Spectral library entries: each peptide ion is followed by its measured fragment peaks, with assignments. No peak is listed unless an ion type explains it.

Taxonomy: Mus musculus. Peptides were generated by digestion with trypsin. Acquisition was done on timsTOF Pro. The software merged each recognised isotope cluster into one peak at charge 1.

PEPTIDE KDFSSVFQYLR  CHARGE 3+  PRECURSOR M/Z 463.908
288.202:32 y2
290.164:22 y4++
373.185:11 b3-H2O
451.265:368 y3
460.214:41 b4-H2O
470.233:44 b8++
478.229:12 b4
547.250:178 b5-H2O
551.768:12 b9++
562.298:197 y4-NH3
565.260:350 b5
579.323:800 y4
636.332:46 a6
646.317:186 b6-H2O
664.329:999 b6
726.391:778 y5
811.395:166 b7
939.449:48 b8
1102.517:17 b9
Confidence in the match: confident, 99%